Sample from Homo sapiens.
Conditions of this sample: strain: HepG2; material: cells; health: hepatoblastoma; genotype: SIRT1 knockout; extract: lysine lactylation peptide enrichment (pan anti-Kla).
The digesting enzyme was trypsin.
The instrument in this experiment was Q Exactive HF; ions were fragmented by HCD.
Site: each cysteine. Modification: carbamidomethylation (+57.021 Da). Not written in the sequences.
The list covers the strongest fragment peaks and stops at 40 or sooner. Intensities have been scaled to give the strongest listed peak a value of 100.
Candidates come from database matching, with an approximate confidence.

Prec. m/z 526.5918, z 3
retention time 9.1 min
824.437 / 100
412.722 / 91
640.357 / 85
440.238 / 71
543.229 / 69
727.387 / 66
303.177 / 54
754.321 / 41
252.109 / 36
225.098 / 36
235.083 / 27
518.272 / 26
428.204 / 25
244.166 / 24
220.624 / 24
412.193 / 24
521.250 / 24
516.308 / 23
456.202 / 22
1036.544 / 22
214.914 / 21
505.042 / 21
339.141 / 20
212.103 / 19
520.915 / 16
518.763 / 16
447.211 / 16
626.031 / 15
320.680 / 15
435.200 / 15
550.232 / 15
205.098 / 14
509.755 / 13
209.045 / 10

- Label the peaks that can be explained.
  303.177: y2
440.238: y3
220.624: y3^2
640.357: y4
320.680: y4^2
727.387: y5
824.437: y6
412.722: y6^2
518.272: y8^2
205.098: b2
456.202: b4
543.229: b5
754.321: b7
509.755: y8-NH3^2
428.204: a4
520.915: prec-NH3^3
212.103: PN internal
225.098: HS internal
252.109: NH internal
339.141: NHS internal
521.250: prec-NH3^3 iso1

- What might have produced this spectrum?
  GFNHSPNPSK[+72.0211]HQR
Match probability: 90%
Close rivals: n/a